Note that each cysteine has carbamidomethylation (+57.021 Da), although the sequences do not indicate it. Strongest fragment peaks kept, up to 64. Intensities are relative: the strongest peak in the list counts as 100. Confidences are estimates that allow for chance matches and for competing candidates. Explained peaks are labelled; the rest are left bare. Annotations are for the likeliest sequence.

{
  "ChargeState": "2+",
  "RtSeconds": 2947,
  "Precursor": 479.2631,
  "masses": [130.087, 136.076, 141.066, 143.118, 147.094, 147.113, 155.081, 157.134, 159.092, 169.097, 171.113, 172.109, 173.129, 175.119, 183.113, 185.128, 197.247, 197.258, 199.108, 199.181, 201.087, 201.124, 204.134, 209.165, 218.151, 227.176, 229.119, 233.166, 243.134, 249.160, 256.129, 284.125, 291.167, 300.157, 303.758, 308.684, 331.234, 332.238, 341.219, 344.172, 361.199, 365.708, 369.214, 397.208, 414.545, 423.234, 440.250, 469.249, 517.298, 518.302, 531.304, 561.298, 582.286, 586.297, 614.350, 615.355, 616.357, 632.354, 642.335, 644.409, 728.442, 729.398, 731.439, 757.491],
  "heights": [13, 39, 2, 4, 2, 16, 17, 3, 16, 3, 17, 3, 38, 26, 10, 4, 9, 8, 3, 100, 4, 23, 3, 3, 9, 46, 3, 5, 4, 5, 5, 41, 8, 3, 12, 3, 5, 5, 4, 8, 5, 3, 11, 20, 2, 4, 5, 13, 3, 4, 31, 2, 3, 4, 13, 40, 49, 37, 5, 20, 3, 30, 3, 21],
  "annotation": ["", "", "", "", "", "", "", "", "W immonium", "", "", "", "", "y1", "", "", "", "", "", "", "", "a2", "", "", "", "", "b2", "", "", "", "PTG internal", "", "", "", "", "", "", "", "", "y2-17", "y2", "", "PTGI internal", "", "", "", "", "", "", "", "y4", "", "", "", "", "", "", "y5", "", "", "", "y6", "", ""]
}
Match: IDPTGIWR
Match probability: 95%
Next best: nothing close
Formula: C44H68N12O12
Precursor mass error: +3.8 ppm
Intensity explained: 23%
Backbone bonds with an ion: 5 of 7
Organism: Equus caballus
Stretches of unproven order: I1-D2, G5-I6

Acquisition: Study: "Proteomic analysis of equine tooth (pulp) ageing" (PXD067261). Sample species: Equus caballus. Conditions of this sample: material: dental pulp of cheek tooth; extract: guanidine hydrochloride extract. Cleavage enzyme: trypsin. Instrument: Q Exactive HF.